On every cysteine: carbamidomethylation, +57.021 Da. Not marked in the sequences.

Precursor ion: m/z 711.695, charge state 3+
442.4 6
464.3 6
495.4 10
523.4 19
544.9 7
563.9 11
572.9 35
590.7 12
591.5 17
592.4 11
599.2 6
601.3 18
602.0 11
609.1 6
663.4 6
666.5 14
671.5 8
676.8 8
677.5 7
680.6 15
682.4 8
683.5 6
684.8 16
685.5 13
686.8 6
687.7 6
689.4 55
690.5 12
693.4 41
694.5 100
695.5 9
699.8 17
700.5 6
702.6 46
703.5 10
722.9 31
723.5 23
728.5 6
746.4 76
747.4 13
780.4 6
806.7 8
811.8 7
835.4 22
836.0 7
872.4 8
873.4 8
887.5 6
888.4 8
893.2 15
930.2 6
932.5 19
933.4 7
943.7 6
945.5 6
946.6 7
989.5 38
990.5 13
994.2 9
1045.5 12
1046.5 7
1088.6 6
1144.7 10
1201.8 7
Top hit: RVVLTSSCAAVGWGPGADTTK
P(correct): 99%
Mods: only the fixed ones
Formula: C91H149N27O30S
Calculated monoisotopic mass: 2132.0684 Da
Share of listed intensity explained: 58%
Bond coverage: 9 of 20
Observed mass: 2132.063 Da
Residues the ladder does not order: R1-A10, P15-A17
Peak labels:
y4 464.3
y7 689.4
y8 746.4
y9 932.5
y10 989.5
y10^2 495.4
y11 1088.6
y11^2 544.9
b10 1045.5
b10^2 523.4
b11 1144.7
b11^2 572.9
b12^2 601.3
b13^2 694.5
b14^2 722.9
b17^2 835.4
b18^2 893.2
b19^2 943.7
b20^2 994.2
y14-H2O^2 686.8
b11-H2O^2 563.9
a9 946.6
y7 M+1 690.5
y8 M+1 747.4
y9 M+1 933.4
y10 M+1 990.5
b10 M+1 1046.5

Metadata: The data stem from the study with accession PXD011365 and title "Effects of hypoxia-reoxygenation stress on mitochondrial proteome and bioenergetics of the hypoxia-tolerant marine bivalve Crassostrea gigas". Species: Magallana gigas. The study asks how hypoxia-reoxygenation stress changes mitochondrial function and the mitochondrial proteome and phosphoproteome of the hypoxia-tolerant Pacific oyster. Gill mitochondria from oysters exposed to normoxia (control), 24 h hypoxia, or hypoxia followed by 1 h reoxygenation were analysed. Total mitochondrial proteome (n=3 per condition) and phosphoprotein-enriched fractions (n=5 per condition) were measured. The sample: material: gill mitochondria; extract: phosphoprotein-enriched mitochondrial proteins. The peptides result from digestion with trypsin. The fragment scans are low resolution (about ±0.5 m/z).